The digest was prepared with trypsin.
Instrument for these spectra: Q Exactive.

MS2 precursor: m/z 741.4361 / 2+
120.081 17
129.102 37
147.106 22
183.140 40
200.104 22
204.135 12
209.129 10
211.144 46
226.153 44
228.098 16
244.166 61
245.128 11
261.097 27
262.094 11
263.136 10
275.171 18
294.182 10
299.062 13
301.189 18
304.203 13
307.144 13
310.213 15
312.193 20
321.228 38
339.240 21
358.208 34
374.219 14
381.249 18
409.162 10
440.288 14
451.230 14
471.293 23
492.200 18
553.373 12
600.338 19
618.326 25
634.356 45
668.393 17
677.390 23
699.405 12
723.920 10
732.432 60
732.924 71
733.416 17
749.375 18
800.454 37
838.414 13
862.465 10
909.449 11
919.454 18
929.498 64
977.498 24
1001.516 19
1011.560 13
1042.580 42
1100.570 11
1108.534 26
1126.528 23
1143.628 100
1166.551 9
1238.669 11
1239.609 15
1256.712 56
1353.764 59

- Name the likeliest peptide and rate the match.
  KPLTIETVEIGGPK (firm, 99%)

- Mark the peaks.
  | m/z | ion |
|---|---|
| 244.166 | y_2 |
| 301.189 | y_3 |
| 358.208 | y_4 |
| 471.293 | y_5 |
| 600.338 | y_6 |
| 699.405 | y_7 |
| 800.454 | y_8 |
| 929.498 | y_9 |
| 1042.580 | y_10 |
| 1143.628 | y_11 |
| 1256.712 | y_12 |
| 1353.764 | y_13 |
| 677.390 | y_13(2+) |
| 226.153 | b_2 |
| 339.240 | b_3 |
| 440.288 | b_4 |
| 553.373 | b_5 |
| 129.102 | y_1-18 |
| 209.129 | b_2-17 |
| 321.228 | b_3-18 |
| 732.432 | precursor-18(2+) |
| 732.924 | precursor-17(2+) |
| 211.144 | int. PL |
| 294.182 | int. PLT-18 |
| 312.193 | int. PLT |

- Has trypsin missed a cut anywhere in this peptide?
  The peptide contains none.

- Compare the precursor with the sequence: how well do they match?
  +5.1 ppm, based on a calculated m/z of 741.4323.

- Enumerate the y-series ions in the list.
  y2, y3, y4, y5, y6, y7, y8, y9, y10, y11, y12 and y13.

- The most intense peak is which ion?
  Ion: y_11. m/z: 1143.628. Corresponds to the last 11 residues (TIETVEIGGPK), charge 1+.